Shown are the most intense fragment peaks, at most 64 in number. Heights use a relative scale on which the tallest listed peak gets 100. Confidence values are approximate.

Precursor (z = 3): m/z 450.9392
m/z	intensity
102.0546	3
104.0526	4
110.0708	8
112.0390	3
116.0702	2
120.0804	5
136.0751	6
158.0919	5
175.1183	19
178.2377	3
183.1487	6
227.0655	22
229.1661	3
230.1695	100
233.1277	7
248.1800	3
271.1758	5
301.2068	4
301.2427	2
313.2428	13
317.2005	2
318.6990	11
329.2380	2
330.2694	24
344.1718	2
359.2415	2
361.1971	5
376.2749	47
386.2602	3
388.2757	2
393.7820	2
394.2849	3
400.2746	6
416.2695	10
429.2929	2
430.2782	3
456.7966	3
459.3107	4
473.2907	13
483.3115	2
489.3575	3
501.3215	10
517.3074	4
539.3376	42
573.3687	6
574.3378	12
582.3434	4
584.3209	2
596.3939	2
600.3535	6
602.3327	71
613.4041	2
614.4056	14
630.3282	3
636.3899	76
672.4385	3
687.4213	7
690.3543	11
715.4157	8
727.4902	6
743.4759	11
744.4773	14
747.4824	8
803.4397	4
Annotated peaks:
m/z 376.2749: y1 +K[TMT6plex]
m/z 489.3575: y2 +L
m/z 317.2005: b1 +[TMT6plex]-S
m/z 602.3327: b4 +LGD
m/z 584.3209: b4-H2O
m/z 459.3107: a3
m/z 574.3378: a4
m/z 136.0751: imm. Y
m/z 230.1695: intact tag
Peptide candidates:
#1 [TMT6plex]-SLGDYPLK[TMT6plex], good
Formula: C57[13C]8H105N11[15N]2O17
Theoretical neutral mass: 1349.7960 Da
Precursor error: -0.2 ppm
Explained intensity: 35%
Bonds covered: 4 of 7
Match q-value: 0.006
Neutral mass: 1349.796 Da

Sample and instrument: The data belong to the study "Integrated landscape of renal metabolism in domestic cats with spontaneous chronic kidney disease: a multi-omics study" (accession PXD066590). The biological source of the sample is Felis catus. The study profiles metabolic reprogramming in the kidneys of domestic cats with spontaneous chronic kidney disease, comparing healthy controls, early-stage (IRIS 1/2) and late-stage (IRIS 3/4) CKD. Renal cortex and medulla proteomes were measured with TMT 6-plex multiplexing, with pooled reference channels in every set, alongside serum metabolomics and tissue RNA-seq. Sample details: material: kidney cortex. The peptides result from digestion with trypsin. Tandem mass spectra were obtained on Orbitrap Fusion Lumos.